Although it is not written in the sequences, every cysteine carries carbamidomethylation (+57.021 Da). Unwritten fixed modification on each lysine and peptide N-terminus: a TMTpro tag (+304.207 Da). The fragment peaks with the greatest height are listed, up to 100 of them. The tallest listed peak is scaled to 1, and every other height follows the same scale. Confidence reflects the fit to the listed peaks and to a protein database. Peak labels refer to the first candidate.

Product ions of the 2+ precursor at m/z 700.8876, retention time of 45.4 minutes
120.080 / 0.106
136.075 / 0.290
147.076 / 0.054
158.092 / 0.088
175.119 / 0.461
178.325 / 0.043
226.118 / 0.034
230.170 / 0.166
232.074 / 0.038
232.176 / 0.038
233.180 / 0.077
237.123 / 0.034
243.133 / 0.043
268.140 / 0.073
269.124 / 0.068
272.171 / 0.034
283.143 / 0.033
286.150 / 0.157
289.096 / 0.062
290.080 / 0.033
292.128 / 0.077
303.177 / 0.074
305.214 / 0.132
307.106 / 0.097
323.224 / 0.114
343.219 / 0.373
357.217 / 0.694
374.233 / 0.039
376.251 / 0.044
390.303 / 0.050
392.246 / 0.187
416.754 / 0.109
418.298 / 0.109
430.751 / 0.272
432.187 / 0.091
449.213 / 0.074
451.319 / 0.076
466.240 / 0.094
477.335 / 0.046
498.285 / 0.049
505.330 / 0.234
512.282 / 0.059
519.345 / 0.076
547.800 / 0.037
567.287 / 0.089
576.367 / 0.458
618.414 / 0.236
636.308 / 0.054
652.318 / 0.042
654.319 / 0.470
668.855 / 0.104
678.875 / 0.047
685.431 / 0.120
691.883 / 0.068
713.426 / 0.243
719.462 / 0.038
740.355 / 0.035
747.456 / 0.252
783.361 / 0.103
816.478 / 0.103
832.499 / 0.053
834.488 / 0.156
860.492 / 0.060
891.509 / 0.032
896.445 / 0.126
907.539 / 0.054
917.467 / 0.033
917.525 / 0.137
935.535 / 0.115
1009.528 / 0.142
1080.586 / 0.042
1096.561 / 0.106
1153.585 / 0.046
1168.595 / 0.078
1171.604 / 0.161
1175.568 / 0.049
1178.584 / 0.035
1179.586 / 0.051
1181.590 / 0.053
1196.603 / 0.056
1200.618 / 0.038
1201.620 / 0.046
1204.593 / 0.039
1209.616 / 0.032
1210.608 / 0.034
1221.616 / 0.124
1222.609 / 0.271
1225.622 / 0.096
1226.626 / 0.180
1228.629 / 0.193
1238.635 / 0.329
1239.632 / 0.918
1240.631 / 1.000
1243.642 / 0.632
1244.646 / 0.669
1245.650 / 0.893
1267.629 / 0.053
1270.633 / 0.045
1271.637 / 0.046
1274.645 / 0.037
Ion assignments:
| m/z | ion |
|---|---|
| 175.119 | y1 +R |
| 303.177 | y2 +Q |
| 466.240 | y3 +Y |
| 567.287 | y4 +T |
| 654.319 | y5 +S |
| 783.361 | y6 +E |
| 896.445 | y7 +L |
| 1009.528 | y8 +L |
| 392.246 | b1 +S |
| 505.330 | b2 +L |
| 618.414 | b3 +L |
| 747.456 | b4 +E |
| 834.488 | b5 +S |
| 935.535 | b6 +T |
| 158.092 | y1-NH3 |
| 286.150 | y2-NH3 |
| 449.213 | y3-NH3 |
| 636.308 | y5-H2O |
| 816.478 | b5-H2O |
| 917.525 | b6-H2O |
| 1080.586 | b7-H2O |
| 477.335 | a2 |
| 719.462 | a4 |
| 907.539 | a6 |
| 691.883 | precursor-H2O 2+ |
| 136.075 | imm(Y) |
| 305.214 | intact tag |
Putative peptide: SLLESTYQR
Assignment confidence: 99%
Mods: only the fixed ones
Chemical formula: C55[13C]7H102N14[15N]2O20
Theoretical neutral mass: 1399.7632 Da
Intensity explained: 27%
Bond coverage: 8 of 8
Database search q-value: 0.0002
Protein match: Paired amphipathic helix protein Sin3a (SIN3A, Q96ST3)
Position in protein: 1044-1052
Precursor neutral mass: 1399.761 Da
Stretches of unproven order: none

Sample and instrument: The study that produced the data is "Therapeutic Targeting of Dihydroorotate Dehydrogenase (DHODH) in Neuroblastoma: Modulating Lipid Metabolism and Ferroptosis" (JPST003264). The sample originates from Homo sapiens. Recorded for this sample: strain: SK-N-BE(2)C; material: cells; medium: DMEM with 10% fetal bovine serum; mixed conditions: Regorafenib vs DMSO vehicle, DHODH shRNA knockdown vs LacZ control; fraction: fraction 7. The digestion used trypsin. Acquisition: HCD on Orbitrap Fusion Lumos.